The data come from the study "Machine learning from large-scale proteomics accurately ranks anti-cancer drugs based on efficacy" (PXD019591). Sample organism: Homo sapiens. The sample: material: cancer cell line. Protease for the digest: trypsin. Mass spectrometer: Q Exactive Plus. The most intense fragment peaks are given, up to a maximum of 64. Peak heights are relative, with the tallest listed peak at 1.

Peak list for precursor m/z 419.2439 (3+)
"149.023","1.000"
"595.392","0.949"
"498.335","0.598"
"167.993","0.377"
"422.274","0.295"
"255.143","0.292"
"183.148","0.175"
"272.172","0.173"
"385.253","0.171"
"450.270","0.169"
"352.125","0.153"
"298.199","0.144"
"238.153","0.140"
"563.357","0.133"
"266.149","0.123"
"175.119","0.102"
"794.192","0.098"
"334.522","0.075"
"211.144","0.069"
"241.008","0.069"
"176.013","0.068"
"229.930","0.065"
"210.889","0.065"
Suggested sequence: ALS(ph)PVIPLIPR
Probability: 99%
Alternatives: none close
Mods: phosphorylation on S3
Formula: C56H99N14O16P
Calculated monoisotopic mass: 1254.7101 Da
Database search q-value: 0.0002
Protein: Histone-lysine N-methyltransferase 2D (KMT2D, O14686)
Position in protein: 4736-4746
Order not fixed by the main ion series: A1-S3, P4-I6
Marked peaks: 175.119 = y1 | 183.148 = int. IP-CO | 211.144 = int. IP | 255.143 = y2-NH3 | 272.172 = y2 | 298.199 = y5(2+) | 352.125 = b3 | 385.253 = y3 | 450.270 = b5-H3PO4 | 498.335 = y4 | 563.357 = b6-H3PO4 | 595.392 = y5